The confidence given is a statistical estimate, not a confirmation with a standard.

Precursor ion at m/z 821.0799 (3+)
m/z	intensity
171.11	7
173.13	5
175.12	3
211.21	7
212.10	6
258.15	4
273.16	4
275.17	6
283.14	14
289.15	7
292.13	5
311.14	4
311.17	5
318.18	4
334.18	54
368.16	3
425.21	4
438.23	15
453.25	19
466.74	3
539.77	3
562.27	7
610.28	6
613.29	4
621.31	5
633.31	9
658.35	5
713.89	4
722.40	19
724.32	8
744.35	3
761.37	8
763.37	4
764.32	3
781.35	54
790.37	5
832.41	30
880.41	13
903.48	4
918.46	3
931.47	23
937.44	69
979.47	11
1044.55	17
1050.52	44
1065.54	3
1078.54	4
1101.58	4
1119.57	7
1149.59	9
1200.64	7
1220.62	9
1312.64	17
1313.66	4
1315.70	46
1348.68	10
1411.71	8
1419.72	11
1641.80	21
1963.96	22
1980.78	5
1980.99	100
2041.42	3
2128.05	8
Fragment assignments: 275.17 = y2, 438.23 = y3, 610.28 = y5, 724.32 = y6, 781.35 = y7, 880.41 = y8, 937.44 = y9, 1050.52 = y10, 1149.59 = y11, 1220.62 = y12, 1348.68 = y13, 1419.72 = y14, 1980.99 = y19, 2128.05 = y20, 171.11 = b2, 334.18 = b3, 621.31 = b11++, 1312.64 = b12, 1411.71 = b13, 258.15 = y2-NH3, 764.32 = y7-NH3, 1963.96 = y19-NH3, 212.10 = int. PN, 283.14 = int. YF-CO, 292.13 = int. YQ, 311.14 = int. YF, 311.17 = int. PNV, 368.16 = int. GYF, 425.21 = int. PNVN, 562.27 = int. PNVNH, 633.31 = int. PNVNHA
Candidate: LGYFPNVNHAQAVIGVGNGDYQK [secure]
PTMs: none
Formula: C111H165N31O33
Explained intensity: 64%
Backbone bonds with an ion: 15 of 22
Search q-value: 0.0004
Taxon: Nitrososphaera viennensis
Measured neutral mass: 2460.218 Da
Order not shown by the fragments: L1-G2, P5-H9, G19-D20, Q22-K23

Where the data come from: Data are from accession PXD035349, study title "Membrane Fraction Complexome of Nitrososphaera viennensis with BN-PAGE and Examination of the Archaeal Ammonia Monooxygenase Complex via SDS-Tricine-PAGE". Sample source (organism): Nitrososphaera viennensis EN76. The study characterises the membrane protein complexes of the ammonia-oxidizing archaeon Nitrososphaera viennensis to determine the subunit composition of the ammonia monooxygenase (AMO) complex. Membrane proteins from bioreactor-grown cells were separated by blue native PAGE, and gel bands were analysed by proteomics. The main AMO band was further resolved by SDS-Tricine-PAGE, and an AmoC band was digested with trypsin, chymotrypsin or GluC to distinguish AmoC homologs. Recorded for this sample: strain: EN76; material: membrane fraction; medium: freshwater medium with ammonium chloride and pyruvate; setting: continuous bioreactor culture; extract: n-dodecyl-beta-D-maltoside solubilised membrane proteins, gel bands. Protease for the digest: trypsin. The data come from Q Exactive HF. The peak lists were processed by MaxQuant, which moves fragments of known charge to their 1+ m/z.